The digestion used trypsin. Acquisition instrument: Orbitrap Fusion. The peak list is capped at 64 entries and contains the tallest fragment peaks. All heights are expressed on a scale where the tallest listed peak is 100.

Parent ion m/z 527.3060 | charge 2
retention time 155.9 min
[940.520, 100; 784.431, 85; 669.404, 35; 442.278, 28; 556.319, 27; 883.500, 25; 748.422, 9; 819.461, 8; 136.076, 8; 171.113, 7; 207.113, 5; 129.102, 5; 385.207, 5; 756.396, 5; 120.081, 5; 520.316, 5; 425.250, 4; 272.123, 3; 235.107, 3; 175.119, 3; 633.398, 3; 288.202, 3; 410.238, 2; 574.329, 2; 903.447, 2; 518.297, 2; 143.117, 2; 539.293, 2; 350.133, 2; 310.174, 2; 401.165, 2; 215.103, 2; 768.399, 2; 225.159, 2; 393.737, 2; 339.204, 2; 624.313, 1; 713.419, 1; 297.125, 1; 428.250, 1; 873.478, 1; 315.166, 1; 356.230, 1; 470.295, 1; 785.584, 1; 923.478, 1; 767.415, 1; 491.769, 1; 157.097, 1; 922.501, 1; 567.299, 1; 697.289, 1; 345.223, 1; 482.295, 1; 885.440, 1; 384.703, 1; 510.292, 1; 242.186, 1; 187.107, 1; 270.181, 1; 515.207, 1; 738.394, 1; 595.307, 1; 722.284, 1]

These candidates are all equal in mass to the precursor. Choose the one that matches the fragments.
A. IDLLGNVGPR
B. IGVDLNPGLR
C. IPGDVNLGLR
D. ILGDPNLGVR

IGVDLNPGLR (B).

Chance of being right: 99%
Ions assigned:
129.102,internal-GV-28
143.117,a2
157.097,internal-GV
171.113,b2
175.119,y1
187.107,internal-VD-28
215.103,internal-VD
242.186,a3
270.181,b3
272.123,internal-GVD
288.202,y2
345.223,y3
385.207,b4
425.250,y4-17
442.278,y4
518.297,p-18(2+)
539.293,y5-17
556.319,y5
595.307,b6-17
669.404,y6
784.431,y7
883.500,y8
922.501,y9-18
940.520,y9